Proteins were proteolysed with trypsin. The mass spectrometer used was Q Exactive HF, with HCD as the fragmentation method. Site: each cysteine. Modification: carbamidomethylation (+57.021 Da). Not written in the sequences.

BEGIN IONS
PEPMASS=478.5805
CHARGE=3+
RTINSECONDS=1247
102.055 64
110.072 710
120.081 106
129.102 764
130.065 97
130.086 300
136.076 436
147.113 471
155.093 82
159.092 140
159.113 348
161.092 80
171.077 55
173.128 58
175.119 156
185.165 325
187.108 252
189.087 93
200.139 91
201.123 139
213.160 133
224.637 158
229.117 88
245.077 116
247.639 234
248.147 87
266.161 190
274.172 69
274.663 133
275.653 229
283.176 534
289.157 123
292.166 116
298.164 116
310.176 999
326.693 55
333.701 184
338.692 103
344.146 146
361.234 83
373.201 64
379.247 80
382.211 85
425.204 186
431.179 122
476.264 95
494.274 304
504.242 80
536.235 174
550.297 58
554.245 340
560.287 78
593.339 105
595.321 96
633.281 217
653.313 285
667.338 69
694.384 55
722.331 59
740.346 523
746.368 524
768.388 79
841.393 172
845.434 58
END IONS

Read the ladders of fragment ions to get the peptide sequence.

The neutral mass is 1432.720 Da for the 3+ precursor at m/z 478.5805.

The y ions, taken from the C-terminus, build up from water plus a proton (19.018):
y1 147.113: +128.095 = K
y2 310.176: +163.063 = Y
y3 425.204: +115.028 = D
y4 554.245: +129.041 = E
y5 653.313: +99.068 = V
y6 740.346: +87.033 = S
y7 841.393: +101.047 = T
Subtracting the last y ion from MH+: 592.33 = a stretch that the mass alone does not identify

Start at 1.007 (a proton) and follow the b series from the N-terminus:
b2 266.161: +265.154 = a gap consistent with H + K
b3 379.247: +113.086 = L/I
b4 494.274: +115.027 = D
b5 593.339: +99.065 = V
b6 694.384: +101.045 = T

From these steps alone: [265.154 Da]LDVTSVEDYK. Leu and Ile weigh the same, so both are written L.

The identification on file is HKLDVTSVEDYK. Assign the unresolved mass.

HK weighs 265.154, for the gap of 265.154.
The whole peptide comes to 1432.720 Da, against 1432.720 measured.

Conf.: firm
Annotated peaks: 102.055 immonium E, 110.072 immonium H, 129.102 y1-H2O, 130.086 y1-NH3, 136.076 immonium Y, 147.113 y1, 159.113 int(SV-CO), 161.092 int(TS-CO), 171.077 int(TS-H2O), 173.128 int(VT-CO), 187.108 int(SV), 189.087 int(TS), 201.123 int(VT), 229.117 int(LD), 245.077 int(ED), 247.639 b4 2+, 266.161 b2, 292.166 y2-H2O, 310.176 y2, 338.692 b6-H2O 2+, 344.146 int(VED), 361.234 b3-H2O, 379.247 b3, 382.211 b7-H2O 2+, 425.204 y3, 431.179 int(SVED), 476.264 b4-H2O, 494.274 b4, 536.235 y4-H2O, 554.245 y4, 593.339 b5, 653.313 y5, 694.384 b6, 722.331 y6-H2O, 740.346 y6, 841.393 y7